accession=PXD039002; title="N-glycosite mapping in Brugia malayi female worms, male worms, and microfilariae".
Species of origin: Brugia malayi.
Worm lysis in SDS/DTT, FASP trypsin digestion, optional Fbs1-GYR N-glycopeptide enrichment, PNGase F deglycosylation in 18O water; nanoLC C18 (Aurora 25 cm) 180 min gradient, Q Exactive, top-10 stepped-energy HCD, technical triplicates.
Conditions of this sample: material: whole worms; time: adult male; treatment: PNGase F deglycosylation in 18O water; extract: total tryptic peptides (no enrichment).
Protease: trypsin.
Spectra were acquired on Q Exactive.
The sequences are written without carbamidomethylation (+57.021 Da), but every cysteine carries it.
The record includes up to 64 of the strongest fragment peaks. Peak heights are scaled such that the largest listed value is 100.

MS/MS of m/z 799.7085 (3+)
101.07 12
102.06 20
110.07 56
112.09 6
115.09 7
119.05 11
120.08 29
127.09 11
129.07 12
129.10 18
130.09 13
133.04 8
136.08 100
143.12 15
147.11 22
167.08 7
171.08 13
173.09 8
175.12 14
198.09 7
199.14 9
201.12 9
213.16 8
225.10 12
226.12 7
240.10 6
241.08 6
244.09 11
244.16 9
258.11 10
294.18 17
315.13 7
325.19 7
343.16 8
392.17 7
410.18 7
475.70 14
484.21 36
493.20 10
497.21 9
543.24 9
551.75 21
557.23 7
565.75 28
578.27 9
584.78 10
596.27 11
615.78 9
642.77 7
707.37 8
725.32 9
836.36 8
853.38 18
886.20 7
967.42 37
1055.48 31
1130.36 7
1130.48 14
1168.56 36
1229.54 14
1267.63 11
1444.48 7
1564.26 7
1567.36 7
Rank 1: NGTHSVEQNYVLSCTANEVFK [99%]
Backbone bonds with an ion: 12 of 20
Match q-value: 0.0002
Protein match: BMA-OIG-2 (Bma-oig-2, A0A0K0JN47)
Protein positions: 85-105
Residues the ladder does not order: N1-H4, S13-T15, A16-V19
Assigned peaks: 147.11 y1, 294.18 y2, 707.37 y6, 1055.48 y9, 1168.56 y10, 584.78 y10 2+, 1267.63 y11, 410.18 b4, 497.21 b5, 596.27 b6, 725.32 b7, 853.38 b8, 967.42 b9, 484.21 b9 2+, 1130.48 b10, 565.75 b10 2+, 1229.54 b11, 129.10 y1-H2O, 130.09 y1-NH3, 392.17 b4-H2O, 578.27 b6-H2O, 836.36 b8-NH3, 475.70 b9-NH3 2+, 557.23 b10-NH3 2+, 173.09 int(TA), 201.12 int(LS), 213.16 int(VL), 225.10 int(HS), 240.10 int(EQ-H2O), 244.09 int(NE), 258.11 int(EQ), 315.13 int(ANE), 343.16 int(NEV), 101.07 Imm-Q, 102.06 Imm-E, 110.07 Imm-H, 120.08 Imm-F, 133.04 Imm-C(cam), 136.08 Imm-Y